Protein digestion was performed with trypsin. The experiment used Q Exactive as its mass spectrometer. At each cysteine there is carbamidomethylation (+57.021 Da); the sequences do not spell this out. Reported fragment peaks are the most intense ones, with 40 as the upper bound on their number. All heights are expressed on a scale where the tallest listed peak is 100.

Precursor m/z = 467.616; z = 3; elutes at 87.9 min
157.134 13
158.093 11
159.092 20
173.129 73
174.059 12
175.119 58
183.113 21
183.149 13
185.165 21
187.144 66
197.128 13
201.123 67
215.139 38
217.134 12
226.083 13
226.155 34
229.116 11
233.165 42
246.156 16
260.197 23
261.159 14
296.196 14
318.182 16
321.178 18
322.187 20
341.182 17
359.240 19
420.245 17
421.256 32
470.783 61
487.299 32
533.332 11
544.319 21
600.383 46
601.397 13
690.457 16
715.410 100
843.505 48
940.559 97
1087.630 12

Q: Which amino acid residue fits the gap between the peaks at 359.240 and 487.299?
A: Observed 128.059, residue mass 128.059, matched to glutamine (Q).

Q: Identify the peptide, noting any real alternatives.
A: VTIFPKDIQLAR, almost certain

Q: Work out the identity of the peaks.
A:
- 715.410: y6
- 940.559: y8
- 173.129: a2
- 201.123: b2
- 187.144: TI-28 internal
- 470.783: y8^2+
- 175.119: y1
- 843.505: y7
- 600.383: y5
- 233.165: IF-28 internal
- 215.139: TI internal
- 226.155: PK internal
- 487.299: y4
- 544.319: y9^2+
- 183.113: b2-18
- 359.240: y3
- 341.182: PKD internal
- 246.156: y2
- 296.196: b3-18
- 261.159: IF internal
- 197.128: TI-18 internal
- 1087.630: y9
- 158.093: y1-17

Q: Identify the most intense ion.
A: For m/z 715.410, the assignment is y6: the last 6 residues (DIQLAR), charge 1+.

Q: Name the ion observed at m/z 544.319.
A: m/z 544.319 is labelled y9^2+, which refers to the last 9 residues (FPKDIQLAR), charge 2+.

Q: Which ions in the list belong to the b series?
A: b2.

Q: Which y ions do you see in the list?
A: y1, y2, y3, y4, y5, y6, y7, y8 and y9.